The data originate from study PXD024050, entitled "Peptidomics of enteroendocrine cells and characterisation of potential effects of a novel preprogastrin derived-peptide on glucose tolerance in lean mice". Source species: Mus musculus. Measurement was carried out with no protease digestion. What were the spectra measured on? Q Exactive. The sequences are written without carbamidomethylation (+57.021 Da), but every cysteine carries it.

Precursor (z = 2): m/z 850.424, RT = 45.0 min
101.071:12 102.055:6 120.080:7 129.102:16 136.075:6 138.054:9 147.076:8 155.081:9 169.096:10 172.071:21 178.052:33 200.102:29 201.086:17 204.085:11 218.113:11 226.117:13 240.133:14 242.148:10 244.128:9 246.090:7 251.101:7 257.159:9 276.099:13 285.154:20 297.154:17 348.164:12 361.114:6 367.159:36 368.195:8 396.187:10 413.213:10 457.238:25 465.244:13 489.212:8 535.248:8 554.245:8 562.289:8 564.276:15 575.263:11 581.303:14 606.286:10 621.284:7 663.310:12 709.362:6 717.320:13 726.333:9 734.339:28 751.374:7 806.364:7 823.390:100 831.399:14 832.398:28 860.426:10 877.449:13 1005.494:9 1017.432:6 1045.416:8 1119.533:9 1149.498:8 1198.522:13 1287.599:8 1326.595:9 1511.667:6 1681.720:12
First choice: GNLQPAPAQPPGDPAAQA [high]
Modified residues: none; Chemical formula: C73H114N22O25; From protein: Ubiquitin domain-containing protein UBFD1 (Ubfd1, Q78JW9); Location: 111-128; Species: Mus musculus; Observed mass: 1698.833 Da; Stretches of unproven order: G1-N2, P5-A6, P7-Q9, P11-D13, P14-A16, Q17-A18
Explained peaks:
101.071 12 imm Q
102.055 6 ?
120.080 7 ?
129.102 16 ?
136.075 6 ?
138.054 9 ?
147.076 8 ?
155.081 9 ?
169.096 10 ?
172.071 21 b2
178.052 33 ?
200.102 29 y2-H2O
201.086 17 y2-NH3
204.085 11 ?
218.113 11 y2
226.117 13 ?
240.133 14 APA internal
242.148 10 ?
244.128 9 ?
246.090 7 ?
251.101 7 ?
257.159 9 a3
276.099 13 ?
285.154 20 b3
297.154 17 QPA internal
348.164 12 ?
361.114 6 ?
367.159 36 PPGD internal
368.195 8 ?
396.187 10 b4-NH3
413.213 10 b4
457.238 25 y5
465.244 13 PAPAQ internal
489.212 8 ?
535.248 8 PPGDPA internal
554.245 8 ?
562.289 8 ?
564.276 15 b6-NH3
575.263 11 ?
581.303 14 b6
606.286 10 ?
621.284 7 ?
663.310 12 ?
709.362 6 ?
717.320 13 ?
726.333 9 y8
734.339 28 ?
751.374 7 ?
806.364 7 y9-NH3
823.390 100 y9
831.399 14 ?
832.398 28 ?
860.426 10 b9-NH3
877.449 13 b9
1005.494 9 ?
1017.432 6 ?
1045.416 8 ?
1119.533 9 y12
1149.498 8 ?
1198.522 13 ?
1287.599 8 ?
1326.595 9 ?
1511.667 6 ?
1681.720 12 ?